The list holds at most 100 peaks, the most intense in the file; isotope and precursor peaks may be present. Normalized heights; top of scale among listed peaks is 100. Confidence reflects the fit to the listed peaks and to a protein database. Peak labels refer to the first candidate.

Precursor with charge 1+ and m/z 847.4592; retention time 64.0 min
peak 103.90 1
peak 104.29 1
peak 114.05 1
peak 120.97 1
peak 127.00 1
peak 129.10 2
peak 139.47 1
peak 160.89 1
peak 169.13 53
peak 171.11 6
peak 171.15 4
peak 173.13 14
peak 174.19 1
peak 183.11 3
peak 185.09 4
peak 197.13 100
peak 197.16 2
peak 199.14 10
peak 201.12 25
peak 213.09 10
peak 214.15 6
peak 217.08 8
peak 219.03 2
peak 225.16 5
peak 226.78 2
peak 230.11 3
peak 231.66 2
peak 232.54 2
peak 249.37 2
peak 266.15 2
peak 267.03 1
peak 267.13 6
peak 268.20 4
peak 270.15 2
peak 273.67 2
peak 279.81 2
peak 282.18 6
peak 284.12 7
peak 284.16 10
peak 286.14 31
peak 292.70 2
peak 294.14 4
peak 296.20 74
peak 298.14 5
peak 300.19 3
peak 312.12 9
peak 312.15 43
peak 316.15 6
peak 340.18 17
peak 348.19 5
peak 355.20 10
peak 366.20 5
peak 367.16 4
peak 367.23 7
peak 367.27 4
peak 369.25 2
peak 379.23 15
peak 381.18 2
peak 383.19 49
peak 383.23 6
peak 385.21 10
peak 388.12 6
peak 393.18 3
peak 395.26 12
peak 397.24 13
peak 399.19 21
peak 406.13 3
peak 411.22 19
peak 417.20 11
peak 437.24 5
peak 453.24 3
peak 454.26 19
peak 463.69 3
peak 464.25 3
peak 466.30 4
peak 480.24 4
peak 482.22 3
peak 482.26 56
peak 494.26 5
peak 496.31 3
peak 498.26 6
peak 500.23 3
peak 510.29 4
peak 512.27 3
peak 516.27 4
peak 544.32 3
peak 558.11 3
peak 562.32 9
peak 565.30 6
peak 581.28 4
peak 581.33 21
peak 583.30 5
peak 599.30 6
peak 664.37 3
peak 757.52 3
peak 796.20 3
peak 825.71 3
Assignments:
- y2 +TF, 267.13
- y3 +V, 366.20
- y5 +PV, 562.32
- b2 +VA, 171.11
- b3 +D, 286.14
- b4 +P, 383.19
- b5 +V, 482.26
- b6 +V, 581.33
- y3-H2O, 348.19
- y5-H2O, 544.32
- b5-H2O, 464.25
- b7-H2O, 664.37
- a4, 355.20
- a5, 454.26
- internal VVT-H2O, 282.18
- internal ADP, 284.12
- internal PVV, 296.20
- internal VVT, 300.19
- internal DPV, 312.15
- internal PVVT, 397.24
- internal DPVV, 411.22
Best candidate: VADPVVTF, 0.98
Modified residues: none
Chemical formula: C40H62N8O12
Calculated monoisotopic mass: 846.4487 Da
Cleavages seen: 5 of 7
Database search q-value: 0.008
Source protein: 116 kDa U5 small nuclear ribonucleoprotein component (EFTUD2, Q15029)
Position in protein: 655-662
Taxon: Homo sapiens
Order not shown by the fragments: V1-A2, T7-F8

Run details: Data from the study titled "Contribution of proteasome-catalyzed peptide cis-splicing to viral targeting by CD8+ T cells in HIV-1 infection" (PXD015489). Organism: Homo sapiens. The peptides were not produced by a protease digestion step. Spectra from Orbitrap Fusion Lumos.